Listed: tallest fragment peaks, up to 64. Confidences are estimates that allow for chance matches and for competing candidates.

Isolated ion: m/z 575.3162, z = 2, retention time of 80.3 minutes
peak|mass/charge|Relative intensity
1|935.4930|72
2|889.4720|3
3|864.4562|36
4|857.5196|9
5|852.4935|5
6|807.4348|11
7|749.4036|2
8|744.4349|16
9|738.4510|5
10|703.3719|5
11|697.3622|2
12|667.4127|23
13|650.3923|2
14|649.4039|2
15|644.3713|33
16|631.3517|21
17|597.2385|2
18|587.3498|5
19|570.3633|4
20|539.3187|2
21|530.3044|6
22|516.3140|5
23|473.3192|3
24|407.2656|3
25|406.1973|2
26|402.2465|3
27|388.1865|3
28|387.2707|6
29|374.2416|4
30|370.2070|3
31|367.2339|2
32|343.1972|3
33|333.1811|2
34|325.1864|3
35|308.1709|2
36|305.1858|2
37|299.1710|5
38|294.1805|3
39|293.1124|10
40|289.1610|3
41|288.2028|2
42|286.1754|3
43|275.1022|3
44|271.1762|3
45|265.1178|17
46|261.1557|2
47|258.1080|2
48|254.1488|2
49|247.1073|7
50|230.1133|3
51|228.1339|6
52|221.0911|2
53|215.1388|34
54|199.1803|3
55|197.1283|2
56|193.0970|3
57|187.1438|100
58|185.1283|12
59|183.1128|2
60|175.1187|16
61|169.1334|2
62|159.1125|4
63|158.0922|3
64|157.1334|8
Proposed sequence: TLAGYGAEVLR [high, 99%]
Elemental formula: C51H84N14O16
Monoisotopic mass: 1148.6190 Da
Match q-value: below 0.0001
Source protein: CaiB/BaiF family protein (SPO0264, Q5LX44)
Order taken from the database: T1-L2
Fragment matches: 157.13 internal LA-CO; 158.09 y1-NH3; 175.12 y1; 185.13 internal LA; 187.14 a2; 193.10 internal GY-CO; 197.13 b2-H2O; 215.14 b2; 221.09 internal GY; 258.11 internal GAE; 271.18 y2-NH3; 286.18 b3; 288.20 y2; 294.18 y5^2+; 325.19 b4-H2O; 343.20 b4; 387.27 y3; 516.31 y4; 587.35 y5; 644.37 y6; 807.43 y7; 864.46 y8; 935.49 y9
Probable co-eluting peptide: VAHEC(cam)ILDTRPLNDEGGVSVDDVAKR (5+), giving 308.17 b3; 473.32 y4; 703.37 y6; 889.47 y8

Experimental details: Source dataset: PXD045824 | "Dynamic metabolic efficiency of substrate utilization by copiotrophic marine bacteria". Organisms in this study: Alteromonas macleodii and Ruegeria pomeroyi DSS-3. Sample conditions: strain: DSS-3; material: cells; medium: acetate. Protein cleavage by trypsin. The spectra were recorded on Orbitrap Fusion.